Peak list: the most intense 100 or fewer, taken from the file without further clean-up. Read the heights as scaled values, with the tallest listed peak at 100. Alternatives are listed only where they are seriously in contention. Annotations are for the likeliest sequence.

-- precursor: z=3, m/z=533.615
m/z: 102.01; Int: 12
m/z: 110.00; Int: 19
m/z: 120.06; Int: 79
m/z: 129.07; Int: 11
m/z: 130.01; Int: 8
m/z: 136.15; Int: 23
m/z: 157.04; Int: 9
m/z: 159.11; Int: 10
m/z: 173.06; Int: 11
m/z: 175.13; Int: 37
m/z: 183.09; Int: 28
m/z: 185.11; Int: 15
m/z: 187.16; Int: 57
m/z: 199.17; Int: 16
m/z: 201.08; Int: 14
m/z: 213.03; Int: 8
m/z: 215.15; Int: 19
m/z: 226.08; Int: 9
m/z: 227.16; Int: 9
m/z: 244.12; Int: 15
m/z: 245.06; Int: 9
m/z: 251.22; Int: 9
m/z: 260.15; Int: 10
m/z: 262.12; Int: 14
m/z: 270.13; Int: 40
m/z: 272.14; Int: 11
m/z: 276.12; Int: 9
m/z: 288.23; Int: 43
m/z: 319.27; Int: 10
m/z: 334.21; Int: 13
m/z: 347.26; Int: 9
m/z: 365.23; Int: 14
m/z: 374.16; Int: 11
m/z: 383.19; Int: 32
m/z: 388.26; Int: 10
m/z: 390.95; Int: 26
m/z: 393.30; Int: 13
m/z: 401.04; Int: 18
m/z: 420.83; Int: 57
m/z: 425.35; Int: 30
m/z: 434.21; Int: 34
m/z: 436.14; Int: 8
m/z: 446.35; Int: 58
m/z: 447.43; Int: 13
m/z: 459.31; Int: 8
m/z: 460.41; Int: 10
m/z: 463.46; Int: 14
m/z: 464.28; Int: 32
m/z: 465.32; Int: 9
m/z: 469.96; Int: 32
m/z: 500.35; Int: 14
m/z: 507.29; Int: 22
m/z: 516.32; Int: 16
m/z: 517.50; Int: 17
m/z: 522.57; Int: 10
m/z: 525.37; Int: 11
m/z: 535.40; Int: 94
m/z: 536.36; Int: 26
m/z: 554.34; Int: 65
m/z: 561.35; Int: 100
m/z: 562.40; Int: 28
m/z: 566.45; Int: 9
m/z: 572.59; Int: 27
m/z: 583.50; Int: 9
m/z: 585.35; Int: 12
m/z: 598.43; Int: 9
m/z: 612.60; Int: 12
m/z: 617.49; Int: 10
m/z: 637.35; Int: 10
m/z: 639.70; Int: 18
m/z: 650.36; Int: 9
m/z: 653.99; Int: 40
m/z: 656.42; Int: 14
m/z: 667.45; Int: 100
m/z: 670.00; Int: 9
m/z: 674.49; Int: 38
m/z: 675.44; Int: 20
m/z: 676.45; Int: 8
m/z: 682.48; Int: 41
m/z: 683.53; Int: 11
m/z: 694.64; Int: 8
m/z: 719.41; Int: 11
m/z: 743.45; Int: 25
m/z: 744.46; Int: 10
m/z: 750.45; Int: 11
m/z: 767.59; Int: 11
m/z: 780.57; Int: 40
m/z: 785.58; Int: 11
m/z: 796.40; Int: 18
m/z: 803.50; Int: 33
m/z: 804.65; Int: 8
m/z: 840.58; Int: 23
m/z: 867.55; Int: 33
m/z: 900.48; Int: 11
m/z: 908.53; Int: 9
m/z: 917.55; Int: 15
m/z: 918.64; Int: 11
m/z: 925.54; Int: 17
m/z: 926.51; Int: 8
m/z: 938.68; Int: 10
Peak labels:
561.35 y5
120.06 F immonium
446.35 y4
288.23 y2
682.48 b7
674.49 y6
175.13 y1
803.50 y7
464.28 b5
562.40 y5 iso1
675.44 y6 iso1
796.40 b8
925.54 b9
917.55 y8
656.42 b13++ or y6-H2O
463.46 b9++
393.30 b4
447.43 y4 iso1
918.64 y8 iso1
683.53 b7 iso1
465.32 b5 iso1
926.51 b9 iso1
459.31 y8++
804.65 y7 iso1
Proposed sequence: HGVVAAFNELDGTLR
Match confidence: 99%
Close rivals: none found
Mods: none; Chemical formula: C70H111N21O22; Monoisotopic mass: 1597.8213 Da; Explained intensity: 31%; Bond coverage: 9 of 14; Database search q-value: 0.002; Organism: Toxoplasma gondii; Measured neutral mass: 1597.823 Da; Order not fixed by the main ion series: H1-V4, A6-F7, G12-T13

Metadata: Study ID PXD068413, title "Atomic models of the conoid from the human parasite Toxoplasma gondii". Sample source (organism): Toxoplasma gondii. Protein digestion was performed with trypsin. Analysis was carried out on Orbitrap Eclipse. Fragment tolerance: 0.5 m/z.